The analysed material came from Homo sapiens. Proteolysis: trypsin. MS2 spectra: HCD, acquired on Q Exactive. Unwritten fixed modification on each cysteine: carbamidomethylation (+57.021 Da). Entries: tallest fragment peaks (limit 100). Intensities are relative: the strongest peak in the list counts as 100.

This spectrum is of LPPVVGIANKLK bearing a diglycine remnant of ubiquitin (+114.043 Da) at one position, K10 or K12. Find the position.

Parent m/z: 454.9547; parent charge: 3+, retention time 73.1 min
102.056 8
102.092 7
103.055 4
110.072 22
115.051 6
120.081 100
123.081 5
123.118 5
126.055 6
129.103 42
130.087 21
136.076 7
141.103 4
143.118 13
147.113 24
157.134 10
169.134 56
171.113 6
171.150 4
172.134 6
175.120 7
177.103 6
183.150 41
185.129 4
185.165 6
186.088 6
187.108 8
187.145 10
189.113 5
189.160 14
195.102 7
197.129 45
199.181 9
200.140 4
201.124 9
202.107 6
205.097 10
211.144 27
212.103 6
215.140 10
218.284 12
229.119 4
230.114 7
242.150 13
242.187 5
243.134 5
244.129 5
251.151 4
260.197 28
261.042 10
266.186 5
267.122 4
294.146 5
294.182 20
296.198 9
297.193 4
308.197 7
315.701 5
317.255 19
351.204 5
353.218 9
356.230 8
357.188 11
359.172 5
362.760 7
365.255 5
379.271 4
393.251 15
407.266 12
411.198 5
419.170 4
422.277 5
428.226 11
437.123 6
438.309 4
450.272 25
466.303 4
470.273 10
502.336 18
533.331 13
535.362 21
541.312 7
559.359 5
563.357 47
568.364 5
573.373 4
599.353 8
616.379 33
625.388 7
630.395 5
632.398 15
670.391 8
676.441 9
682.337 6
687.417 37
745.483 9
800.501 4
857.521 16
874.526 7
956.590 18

y1+ at 147.113 and y2+ at 260.197 can be explained by K10 but not by K12. The modification is placed on K10, which gives LPPVVGIANK(gg)LK.

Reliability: 99%
Assigned peaks: 147.11 (y1+), 260.20 (y2+), 502.34 (y3+), 616.38 (y4+), 687.42 (y5+), 800.50 (y6+), 857.52 (y7+), 956.59 (y8+), 625.39 (y11++), 211.14 (b2+), 308.20 (b3+), 407.27 (b4+), 563.36 (b6+), 676.44 (b7+), 129.10 (y1-H2O+), 130.09 (y1-NH3+), 242.19 (y2-H2O+), 599.35 (y4-NH3+), 670.39 (y5-NH3+), 183.15 (a2+), 379.27 (a4+), 535.36 (a6+), 242.15 (int GIA), 294.18 (int PPV), 296.20 (int PVV), 353.22 (int PVVG), 393.25 (int PPVV), 428.23 (int ANK(gg)), 450.27 (int PPVVG), 466.30 (int PVVGI), 470.27 (int NK(gg)L), 541.31 (int IANK(gg))